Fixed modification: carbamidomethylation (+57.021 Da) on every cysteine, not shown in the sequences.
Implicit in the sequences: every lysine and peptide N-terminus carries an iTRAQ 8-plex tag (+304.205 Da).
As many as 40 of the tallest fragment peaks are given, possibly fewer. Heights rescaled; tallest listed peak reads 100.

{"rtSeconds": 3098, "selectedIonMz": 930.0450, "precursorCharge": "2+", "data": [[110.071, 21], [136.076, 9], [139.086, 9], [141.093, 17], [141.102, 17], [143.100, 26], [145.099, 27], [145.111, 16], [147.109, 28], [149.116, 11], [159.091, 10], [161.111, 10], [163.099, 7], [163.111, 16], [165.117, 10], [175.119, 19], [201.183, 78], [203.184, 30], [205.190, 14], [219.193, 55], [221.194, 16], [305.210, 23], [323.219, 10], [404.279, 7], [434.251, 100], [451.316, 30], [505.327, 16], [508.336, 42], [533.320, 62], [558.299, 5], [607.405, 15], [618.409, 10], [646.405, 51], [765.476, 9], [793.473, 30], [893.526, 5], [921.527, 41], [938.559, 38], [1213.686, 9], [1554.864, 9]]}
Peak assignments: y1 at 451.316, y2 at 508.336, y3 at 607.405, y6 at 938.559, y8 at 1213.686, b1 at 434.251, b2 at 533.320, b3 at 646.405, b4 at 793.473, b5 at 921.527, a2 at 505.327, a3 at 618.409, a4 at 765.476, whole tag at 305.210
Proposed peptide: EVLFQPSFVGK (confidence 99%)
Modifications: only the fixed ones | Formula: C74[13C]14H139N19[15N]2O22 | Mass error: -3.2 ppm | Intensity explained: 50% | Cleavages seen: 8 of 10 | Neutral mass: 1858.075 Da | Order taken from the database: P6-F8

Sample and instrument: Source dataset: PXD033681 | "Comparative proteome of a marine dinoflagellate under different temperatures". The biological material was derived from Prorocentrum donghaiense. Recorded for this sample: material: cells; medium: K medium in filtered seawater (30 psu); itraq mix: 19, 22, 25 and 28 °C, two biological replicates each. The enzyme used for digestion was trypsin. The instrument in this experiment was Q Exactive; ions were fragmented by HCD.